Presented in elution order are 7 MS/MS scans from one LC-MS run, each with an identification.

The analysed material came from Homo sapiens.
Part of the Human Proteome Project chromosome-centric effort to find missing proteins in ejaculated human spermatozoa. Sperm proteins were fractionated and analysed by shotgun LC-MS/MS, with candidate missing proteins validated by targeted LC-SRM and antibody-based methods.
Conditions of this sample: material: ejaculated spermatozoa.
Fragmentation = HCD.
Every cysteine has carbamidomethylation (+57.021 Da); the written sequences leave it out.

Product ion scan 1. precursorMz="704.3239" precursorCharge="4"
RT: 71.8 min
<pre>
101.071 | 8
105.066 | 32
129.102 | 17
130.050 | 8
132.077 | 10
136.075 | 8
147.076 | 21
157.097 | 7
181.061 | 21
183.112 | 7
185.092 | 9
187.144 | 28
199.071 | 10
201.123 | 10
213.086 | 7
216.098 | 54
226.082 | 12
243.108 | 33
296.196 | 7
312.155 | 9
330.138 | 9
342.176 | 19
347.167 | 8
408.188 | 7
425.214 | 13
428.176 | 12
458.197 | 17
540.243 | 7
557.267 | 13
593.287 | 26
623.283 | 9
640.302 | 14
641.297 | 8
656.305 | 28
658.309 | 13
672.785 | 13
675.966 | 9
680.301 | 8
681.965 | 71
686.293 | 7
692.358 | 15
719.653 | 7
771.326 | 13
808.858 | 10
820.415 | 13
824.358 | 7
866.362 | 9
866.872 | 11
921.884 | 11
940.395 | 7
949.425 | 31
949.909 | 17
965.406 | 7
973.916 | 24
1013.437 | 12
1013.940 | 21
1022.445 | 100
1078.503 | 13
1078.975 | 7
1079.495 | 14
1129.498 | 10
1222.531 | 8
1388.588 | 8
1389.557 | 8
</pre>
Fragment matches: 147.076 (y1), 656.305 (y5), 771.326 (y6), 1222.531 (y10), 408.188 (y10+++), 680.301 (y11++), 808.858 (y13++), 866.362 (y14++), 973.916 (y16++), 1022.445 (y17++), 681.965 (y17+++), 1078.975 (y18++), 719.653 (y18+++), 1129.498 (y19++), 216.098 (b2), 330.138 (b3), 458.197 (b4), 557.267 (b5), 658.309 (b6), 130.050 (y1-NH3), 921.884 (y15-NH3++), 965.406 (y16-NH3++), 1013.437 (y17-H2O++), 1013.940 (y17-NH3++), 199.071 (b2-NH3), 540.243 (b5-NH3), 640.302 (b6-H2O), 641.297 (b6-NH3), 949.425 (b17-NH3++), 157.097 (internal-PS-CO), 183.112 (internal-VT-H2O), 185.092 (internal-PS), 201.123 (internal-VT), 243.108 (internal-QN), 342.176 (internal-NQV), 428.176 (internal-PSQD), 101.071 (imm(Q)), 136.075 (imm(Y))
Call: SQNQVTIPSQDQEHGHKEN[Deamidated]KMSYQ (99%)

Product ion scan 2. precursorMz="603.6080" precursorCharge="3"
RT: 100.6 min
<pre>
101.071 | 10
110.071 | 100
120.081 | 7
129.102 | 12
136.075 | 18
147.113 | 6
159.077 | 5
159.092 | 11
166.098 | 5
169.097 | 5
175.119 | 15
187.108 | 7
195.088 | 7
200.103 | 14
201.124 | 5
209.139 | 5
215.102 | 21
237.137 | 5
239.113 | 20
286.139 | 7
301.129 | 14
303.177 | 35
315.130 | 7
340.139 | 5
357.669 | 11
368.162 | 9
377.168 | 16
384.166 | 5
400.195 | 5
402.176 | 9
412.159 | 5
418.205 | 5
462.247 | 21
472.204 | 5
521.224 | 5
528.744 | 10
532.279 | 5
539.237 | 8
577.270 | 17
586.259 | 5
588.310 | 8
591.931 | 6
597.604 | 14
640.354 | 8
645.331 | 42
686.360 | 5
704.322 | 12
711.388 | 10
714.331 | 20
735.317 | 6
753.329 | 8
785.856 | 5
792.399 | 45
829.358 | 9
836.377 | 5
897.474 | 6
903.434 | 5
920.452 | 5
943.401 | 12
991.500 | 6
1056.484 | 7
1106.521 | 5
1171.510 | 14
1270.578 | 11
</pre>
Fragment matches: 175.119 (y1), 462.247 (y3), 577.270 (y4), 714.331 (y5), 357.669 (y5++), 829.358 (y6), 943.401 (y7), 472.204 (y7++), 1056.484 (y8), 528.744 (y8++), 1171.510 (y9), 586.259 (y9++), 1270.578 (y10), 704.322 (y11++), 785.856 (y12++), 836.377 (y13++), 239.113 (b2), 402.176 (b3), 539.237 (b4), 753.329 (b6), 377.168 (b6++), 384.166 (b3-H2O), 521.224 (b4-H2O), 735.317 (b6-H2O), 368.162 (b6-H2O++), 597.604 (precursor-H2O+++), 187.108 (internal-VD-CO), 215.102 (internal-VD), 301.129 (internal-YH), 400.195 (internal-YHV), 110.071 (imm(H)), 136.075 (imm(Y)), 159.092 (imm(W))
Call: HTYHVDINDHDWTR (99%)

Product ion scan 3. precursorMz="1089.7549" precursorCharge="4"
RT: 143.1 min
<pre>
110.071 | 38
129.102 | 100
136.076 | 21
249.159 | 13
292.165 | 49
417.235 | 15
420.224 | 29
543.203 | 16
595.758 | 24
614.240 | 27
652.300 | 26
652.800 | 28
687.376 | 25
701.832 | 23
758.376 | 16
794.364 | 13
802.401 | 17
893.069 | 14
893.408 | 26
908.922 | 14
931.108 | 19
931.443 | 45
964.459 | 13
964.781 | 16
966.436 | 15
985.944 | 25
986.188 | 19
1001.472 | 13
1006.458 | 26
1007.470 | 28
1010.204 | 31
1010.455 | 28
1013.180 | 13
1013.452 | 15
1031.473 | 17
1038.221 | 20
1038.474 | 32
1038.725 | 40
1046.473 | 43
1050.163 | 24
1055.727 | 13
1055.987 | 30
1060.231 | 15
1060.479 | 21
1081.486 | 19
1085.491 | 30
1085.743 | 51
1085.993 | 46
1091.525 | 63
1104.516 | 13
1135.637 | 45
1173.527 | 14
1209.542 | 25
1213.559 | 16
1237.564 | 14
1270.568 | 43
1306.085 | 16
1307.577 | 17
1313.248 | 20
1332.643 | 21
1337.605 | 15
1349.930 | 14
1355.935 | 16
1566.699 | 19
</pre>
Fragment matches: 417.235 (y4), 687.376 (y6), 802.401 (y7), 931.443 (y8), 1046.473 (y9), 1209.542 (y10), 1337.605 (y11), 1566.699 (y13), 908.922 (y15++), 966.436 (y16++), 1237.564 (y21++), 1306.085 (y22++), 292.165 (b2), 420.224 (b3), 595.758 (b10++), 652.300 (b11++), 701.832 (b12++), 758.376 (b13++), 1006.458 (b17++), 1055.987 (b18++), 1091.525 (b19++), 1270.568 (b22++), 893.069 (b23+++), 964.459 (b25+++), 1085.491 (precursor-NH3++++), 110.071 (imm(H)), 136.076 (imm(Y)), 652.800 (b11++ 13C), 893.408 (b23+++ 13C), 1085.743 (precursor-NH3++++ 13C), 1085.993 (precursor-NH3++++ 13C2)
Call: YKQESSESHNIVITEHEVAQDDHLTQQYN[Deamidated]EDRNPIST (99%)

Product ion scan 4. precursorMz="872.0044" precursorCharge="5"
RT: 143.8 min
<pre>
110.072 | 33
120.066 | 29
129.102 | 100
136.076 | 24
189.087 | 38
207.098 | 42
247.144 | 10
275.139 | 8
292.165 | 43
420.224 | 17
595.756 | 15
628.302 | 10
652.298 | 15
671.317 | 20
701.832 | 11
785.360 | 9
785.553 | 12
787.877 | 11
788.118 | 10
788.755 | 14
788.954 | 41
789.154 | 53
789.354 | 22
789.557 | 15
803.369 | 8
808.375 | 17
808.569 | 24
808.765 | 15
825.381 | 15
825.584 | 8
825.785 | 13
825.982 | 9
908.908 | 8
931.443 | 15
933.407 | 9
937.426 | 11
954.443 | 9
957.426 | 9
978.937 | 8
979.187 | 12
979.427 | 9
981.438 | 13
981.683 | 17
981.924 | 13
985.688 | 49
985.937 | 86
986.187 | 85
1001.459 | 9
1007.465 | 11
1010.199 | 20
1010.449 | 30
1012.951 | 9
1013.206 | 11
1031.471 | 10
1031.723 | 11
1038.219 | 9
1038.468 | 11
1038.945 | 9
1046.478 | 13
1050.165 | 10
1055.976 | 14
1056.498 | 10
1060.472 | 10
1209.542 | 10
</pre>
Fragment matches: 120.066 (y1), 207.098 (y2), 931.443 (y8), 1046.478 (y9), 1209.542 (y10), 825.381 (y21+++), 292.165 (b2), 420.224 (b3), 275.139 (b4++), 595.756 (b10++), 652.298 (b11++), 701.832 (b12++), 628.302 (b16+++), 671.317 (b17+++), 189.087 (y2-H2O), 957.426 (y16-H2O++), 110.072 (imm(H)), 136.076 (imm(Y))
Call: YKQESSESHNIVITEHEVAQDDHLTQQYN[Deamidated]EDRNPIST (85%) or YKQESSESHNIVITEHEVAQDDHLTQQYNEDRN[Deamidated]PIST (5%)
The doubt is over which residue is modified.

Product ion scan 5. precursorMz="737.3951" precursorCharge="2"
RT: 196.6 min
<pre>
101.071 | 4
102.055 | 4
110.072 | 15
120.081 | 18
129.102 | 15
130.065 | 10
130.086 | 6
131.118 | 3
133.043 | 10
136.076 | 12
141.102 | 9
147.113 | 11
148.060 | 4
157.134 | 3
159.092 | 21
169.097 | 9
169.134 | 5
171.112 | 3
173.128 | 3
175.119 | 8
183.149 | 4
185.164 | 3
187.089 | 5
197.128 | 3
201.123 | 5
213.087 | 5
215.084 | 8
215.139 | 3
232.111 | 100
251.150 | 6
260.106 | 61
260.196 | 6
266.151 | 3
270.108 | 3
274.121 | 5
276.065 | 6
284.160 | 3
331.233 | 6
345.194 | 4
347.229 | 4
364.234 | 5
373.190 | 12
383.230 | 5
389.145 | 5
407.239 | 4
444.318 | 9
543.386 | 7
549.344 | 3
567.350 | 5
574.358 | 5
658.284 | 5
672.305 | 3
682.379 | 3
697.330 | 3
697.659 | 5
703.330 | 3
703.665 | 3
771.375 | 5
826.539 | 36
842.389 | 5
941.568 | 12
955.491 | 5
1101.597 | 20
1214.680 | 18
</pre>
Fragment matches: 147.113 (y1), 260.196 (y2), 331.233 (y3), 444.318 (y4), 543.386 (y5), 826.539 (y8), 941.568 (y9), 1101.597 (y10), 1214.680 (y11), 260.106 (b2), 373.190 (b3), 129.102 (y1-H2O), 130.086 (y1-NH3), 133.043 (a1), 232.111 (a2), 345.194 (a3), 213.087 (internal-DP), 266.151 (internal-PSV-H2O), 274.121 (internal-IC), 276.065 (internal-CD), 284.160 (internal-PSV), 383.230 (internal-PSVV), 567.350 (internal-PSVVLA)
Call: CVICDPSVVLALK (99%)

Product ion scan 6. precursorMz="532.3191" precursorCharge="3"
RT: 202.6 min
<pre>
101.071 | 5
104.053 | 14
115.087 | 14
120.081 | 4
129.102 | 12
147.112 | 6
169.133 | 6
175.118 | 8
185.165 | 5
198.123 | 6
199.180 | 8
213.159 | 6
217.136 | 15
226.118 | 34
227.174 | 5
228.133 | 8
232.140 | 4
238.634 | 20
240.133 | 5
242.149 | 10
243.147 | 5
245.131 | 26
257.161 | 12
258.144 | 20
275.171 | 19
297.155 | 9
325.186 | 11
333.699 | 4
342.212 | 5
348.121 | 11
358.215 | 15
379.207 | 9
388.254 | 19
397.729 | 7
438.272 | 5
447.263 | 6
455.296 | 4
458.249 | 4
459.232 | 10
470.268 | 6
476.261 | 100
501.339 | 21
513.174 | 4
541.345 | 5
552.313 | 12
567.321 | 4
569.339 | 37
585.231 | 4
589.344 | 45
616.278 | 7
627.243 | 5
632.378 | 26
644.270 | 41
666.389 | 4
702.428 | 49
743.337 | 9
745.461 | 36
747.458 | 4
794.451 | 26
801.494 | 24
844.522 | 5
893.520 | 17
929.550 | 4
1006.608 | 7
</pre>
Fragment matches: 175.118 (y1), 232.140 (y2), 379.207 (y3), 476.261 (y4), 238.634 (y4++), 589.344 (y5), 702.428 (y6), 801.494 (y7), 929.550 (y8), 243.147 (b2), 470.268 (b4), 569.339 (b5), 666.389 (b6), 333.699 (b6++), 794.451 (b7), 397.729 (b7++), 893.520 (b8), 447.263 (b8++), 1006.608 (b9), 458.249 (y4-H2O), 459.232 (y4-NH3), 226.118 (b2-NH3), 552.313 (b5-NH3), 325.186 (b6-NH3++), 541.345 (a5), 185.165 (internal-VL-CO), 199.180 (internal-LL-CO), 213.159 (internal-VL), 227.174 (internal-LL), 228.133 (internal-LN), 438.272 (internal-PQVL), 455.296 (internal-KLNV), 101.071 (imm(Q)), 120.081 (imm(F))
Call: NKLNVPQVLLPFGR (99%)

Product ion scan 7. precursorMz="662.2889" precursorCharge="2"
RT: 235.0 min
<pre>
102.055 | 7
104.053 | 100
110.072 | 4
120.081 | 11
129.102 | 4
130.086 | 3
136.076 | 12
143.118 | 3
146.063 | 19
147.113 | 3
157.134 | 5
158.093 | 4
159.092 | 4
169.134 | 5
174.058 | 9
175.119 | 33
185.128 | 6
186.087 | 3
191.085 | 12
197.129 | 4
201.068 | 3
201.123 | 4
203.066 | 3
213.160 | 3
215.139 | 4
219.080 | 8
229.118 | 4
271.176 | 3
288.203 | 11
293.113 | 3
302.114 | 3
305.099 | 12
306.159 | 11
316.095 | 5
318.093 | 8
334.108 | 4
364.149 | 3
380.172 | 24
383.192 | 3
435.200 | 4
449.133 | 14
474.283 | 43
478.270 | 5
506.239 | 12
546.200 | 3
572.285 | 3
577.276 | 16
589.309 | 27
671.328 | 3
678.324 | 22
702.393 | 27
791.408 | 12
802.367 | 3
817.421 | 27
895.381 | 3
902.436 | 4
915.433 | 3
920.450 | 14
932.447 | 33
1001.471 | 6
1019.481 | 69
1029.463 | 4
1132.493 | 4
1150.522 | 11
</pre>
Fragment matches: 175.119 (y1), 288.203 (y2), 474.283 (y3), 589.309 (y4), 702.393 (y5), 817.421 (y6), 932.447 (y7), 1019.481 (y8), 1150.522 (y9), 174.058 (b1), 305.099 (b2), 158.093 (y1-NH3), 271.176 (y2-NH3), 572.285 (y4-NH3), 1001.471 (y8-H2O), 146.063 (a1), 191.085 (internal-MS-CO), 201.068 (internal-MS-H2O), 201.123 (internal-DI-CO), 203.066 (internal-SD), 219.080 (internal-MS), 229.118 (internal-DI), 302.114 (internal-DW), 316.095 (internal-MSD-H2O), 318.093 (internal-SDD), 334.108 (internal-MSD), 449.133 (internal-MSDD), 104.053 (imm(M)), 159.092 (imm(W))
Call: [Acetyl]-MMSDDIDWLR (99%)